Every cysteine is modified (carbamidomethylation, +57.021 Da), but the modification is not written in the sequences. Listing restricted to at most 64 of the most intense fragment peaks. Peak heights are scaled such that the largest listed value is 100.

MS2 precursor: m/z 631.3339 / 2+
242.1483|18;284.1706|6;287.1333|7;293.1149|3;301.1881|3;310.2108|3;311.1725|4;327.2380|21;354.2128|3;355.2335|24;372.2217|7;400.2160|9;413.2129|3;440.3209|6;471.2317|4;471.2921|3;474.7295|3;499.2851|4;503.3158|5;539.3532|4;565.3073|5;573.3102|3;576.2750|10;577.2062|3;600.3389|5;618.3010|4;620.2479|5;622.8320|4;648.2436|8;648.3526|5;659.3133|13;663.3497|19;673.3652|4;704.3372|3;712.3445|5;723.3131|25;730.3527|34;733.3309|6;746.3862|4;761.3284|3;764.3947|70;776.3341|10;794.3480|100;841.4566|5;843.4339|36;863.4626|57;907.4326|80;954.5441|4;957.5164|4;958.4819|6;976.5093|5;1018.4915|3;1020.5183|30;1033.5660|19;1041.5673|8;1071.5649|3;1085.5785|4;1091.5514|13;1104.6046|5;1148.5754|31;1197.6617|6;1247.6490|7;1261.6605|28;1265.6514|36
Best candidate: LGALIAM(+15.99)YEHK, secure, 99%
Elemental formula: C57H92N14O16S
Mass error: -0.3 ppm
Matched intensity: 56%
Backbone bonds with an ion: 9 of 10
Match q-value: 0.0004
Protein match: Glucose-6-phosphate isomerase (Gpi, P06745)
Species: Mus musculus
Observed mass: 1260.653 Da
Order not shown by the fragments: H10-K11
Assigned peaks: y2 at 284.17, y3 at 413.21, y4 at 576.28, y5 at 723.31, y6 at 794.35, y7 at 907.43, y8 at 1020.52, y9 at 1091.55, y10 at 1148.58, b3 at 242.15, b4 at 355.23, b6 at 539.35, y5-CH4SO at 659.31, y6-CH4SO at 730.35, y6-H2O at 776.33, y7-CH4SO at 843.43, a4 at 327.24, prec at 1261.66, internal YE at 293.11, internal M(+15.99)YEH at 577.21

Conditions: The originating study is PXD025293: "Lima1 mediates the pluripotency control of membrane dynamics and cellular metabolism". This one is from Mus musculus. The sample: treatment: proximity-dependent biotinylation of Lima1 interactors; extract: anti-biotin antibody enrichment of biotinylated peptides. Protein cleavage by trypsin. MS used: timsTOF Pro. Where isotope peaks gave a fragment's charge, it was converted to its singly charged m/z.